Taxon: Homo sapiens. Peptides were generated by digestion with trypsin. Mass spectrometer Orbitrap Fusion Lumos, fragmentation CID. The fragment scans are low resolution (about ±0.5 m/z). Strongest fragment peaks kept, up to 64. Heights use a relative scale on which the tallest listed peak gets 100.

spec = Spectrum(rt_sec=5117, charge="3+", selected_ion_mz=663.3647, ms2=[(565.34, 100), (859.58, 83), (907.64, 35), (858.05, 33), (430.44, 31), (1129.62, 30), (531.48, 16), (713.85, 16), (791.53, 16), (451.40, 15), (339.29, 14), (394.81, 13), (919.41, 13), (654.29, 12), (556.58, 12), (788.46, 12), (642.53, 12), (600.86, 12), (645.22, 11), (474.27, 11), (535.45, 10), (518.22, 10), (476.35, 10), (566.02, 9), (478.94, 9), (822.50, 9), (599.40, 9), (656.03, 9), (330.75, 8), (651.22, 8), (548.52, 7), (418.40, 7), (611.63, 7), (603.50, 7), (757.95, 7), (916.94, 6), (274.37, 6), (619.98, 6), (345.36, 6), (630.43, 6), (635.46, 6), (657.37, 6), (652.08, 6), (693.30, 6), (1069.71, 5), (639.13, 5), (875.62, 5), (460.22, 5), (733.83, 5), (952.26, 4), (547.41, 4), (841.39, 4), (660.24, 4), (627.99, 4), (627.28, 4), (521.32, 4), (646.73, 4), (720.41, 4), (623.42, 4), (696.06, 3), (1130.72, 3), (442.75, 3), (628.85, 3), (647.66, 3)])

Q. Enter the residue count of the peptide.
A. Number of residues: 15.

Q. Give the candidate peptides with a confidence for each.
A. [+304.2071]-LIEQAPIQMGEEAVR, probability 99%

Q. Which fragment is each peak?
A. y2 at 274.37, y3 at 345.36, b4 2+ at 394.81, b1 at 418.40, b5 2+ at 430.44, y8-H2O 2+ at 451.40, y8 2+ at 460.22, y4 at 474.27, b6 2+ at 478.94, b2 at 531.48, b7 2+ at 535.45, y10 2+ at 565.34, b8 2+ at 599.40, y11 2+ at 600.86, y5 at 603.50, b3-H2O at 642.53, b9-H2O 2+ or y12-H2O 2+ at 656.03, b11 2+ at 757.95, b4 at 788.46, y7 at 791.53, b12 2+ at 822.50, b13 2+ at 858.05, b5 at 859.58, b14 2+ at 907.64, y8 at 919.41, b7 at 1069.71, y10 at 1129.62, y10 isotope at 1130.72